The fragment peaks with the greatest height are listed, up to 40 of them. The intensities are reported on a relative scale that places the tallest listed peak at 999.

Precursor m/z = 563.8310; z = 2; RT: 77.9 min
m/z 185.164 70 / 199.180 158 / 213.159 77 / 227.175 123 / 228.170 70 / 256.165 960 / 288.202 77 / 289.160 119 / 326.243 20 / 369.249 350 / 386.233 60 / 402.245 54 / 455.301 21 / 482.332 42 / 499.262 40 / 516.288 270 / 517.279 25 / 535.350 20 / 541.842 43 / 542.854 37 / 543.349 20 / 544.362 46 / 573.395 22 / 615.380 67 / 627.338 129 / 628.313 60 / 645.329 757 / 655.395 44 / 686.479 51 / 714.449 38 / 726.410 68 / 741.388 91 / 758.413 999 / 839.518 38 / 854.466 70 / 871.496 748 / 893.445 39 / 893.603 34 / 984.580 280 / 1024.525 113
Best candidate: (carb)-VILLENLNR, 99%
PTMs: carbamylation on the N-terminus
Calculated mass: 1125.6506 Da
Explained intensity: 81%
Bonds covered: 7 of 8
Organism: Homo sapiens
Precursor neutral mass: 1125.647 Da
Order taken from the database: N8-R9
Marked peaks: IL-28 internal = 199.180; IL internal = 227.175; a2 = 228.170; b2 = 256.165; y2 = 289.160; b3 = 369.249; y3 = 402.245; b4 = 482.332; y4-17 = 499.262; y4 = 516.288; y5 = 645.329; y6-17 = 741.388; y6 = 758.413; y7-17 = 854.466; y7 = 871.496; y8 = 984.580

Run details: The sample was obtained from Homo sapiens. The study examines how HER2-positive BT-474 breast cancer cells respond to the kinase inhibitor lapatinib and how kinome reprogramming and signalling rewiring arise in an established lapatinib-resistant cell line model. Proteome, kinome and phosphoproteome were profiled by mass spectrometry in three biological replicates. Sample details: strain: BT-474; material: cultured breast cancer cells; extract: full proteome, hydrophilic strong anion exchange fractionation; fraction: 5. The proteins had been digested by trypsin. Fragment ions were generated by HCD.